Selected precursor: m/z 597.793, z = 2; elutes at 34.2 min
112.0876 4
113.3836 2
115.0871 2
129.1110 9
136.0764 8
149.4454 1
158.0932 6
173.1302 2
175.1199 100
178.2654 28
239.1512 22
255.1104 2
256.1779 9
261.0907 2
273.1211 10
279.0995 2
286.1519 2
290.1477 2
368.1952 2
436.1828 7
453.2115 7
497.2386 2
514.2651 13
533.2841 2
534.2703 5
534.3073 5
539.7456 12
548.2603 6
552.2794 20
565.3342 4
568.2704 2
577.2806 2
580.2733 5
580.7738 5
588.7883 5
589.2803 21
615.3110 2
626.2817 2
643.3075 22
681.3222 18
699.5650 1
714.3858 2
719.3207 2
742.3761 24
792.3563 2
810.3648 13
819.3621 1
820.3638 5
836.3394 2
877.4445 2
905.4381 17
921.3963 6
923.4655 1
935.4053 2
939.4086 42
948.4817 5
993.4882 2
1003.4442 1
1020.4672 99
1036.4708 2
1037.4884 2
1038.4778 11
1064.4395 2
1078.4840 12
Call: VREEEVYDR (prob. 99%)
Monoisotopic mass: 1193.5677 Da
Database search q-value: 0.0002
Source protein: Regulatory protein VirG (virG, Q2K2E5)
Residues: 191-199
Observed mass: 1193.571 Da
Stretches of unproven order: none
Peak assignments: y1 at 175.1199, b8 at 1020.4672, y7 at 939.4086, b6 at 742.3761, b5 at 643.3075, b2-NH3 at 239.1512, parent-NH3++ at 589.2803, y4 at 552.2794, y5 at 681.3222, b7 at 905.4381, b4 at 514.2651, y6 at 810.3648, y8-NH3 at 1078.4840, y8-NH3++ at 539.7456, y2-NH3 at 273.1211, b2 at 256.1779, immonium Y at 136.0764, y3-NH3 at 436.1828, y3 at 453.2115, y1-NH3 at 158.0932, y7-H2O at 921.3963, y8++ at 548.2603, parent-H2O++ at 588.7883, y4-H2O at 534.2703, immonium R-NH3 at 112.0876, internal-YD at 279.0995, y2 at 290.1477, a5 at 615.3110, internal-RE at 286.1519, b3-NH3 at 368.1952, b5-NH3 at 626.2817, a7 at 877.4445, y6-H2O at 792.3563, a6 at 714.3858, b4-NH3 at 497.2386, b8-NH3 at 1003.4442

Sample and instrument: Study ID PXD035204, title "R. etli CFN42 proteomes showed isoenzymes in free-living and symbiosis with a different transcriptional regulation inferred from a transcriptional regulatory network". The sample comes from Rhizobium etli CFN 42. Experimental condition: strain: CFN42; material: bacteroids from root nodules; setting: symbiosis with Phaseolus vulgaris; time: 18 days post-inoculation. The protein sample was treated with trypsin for digestion. Acquisition details: instrument LTQ, fragmentation HCD.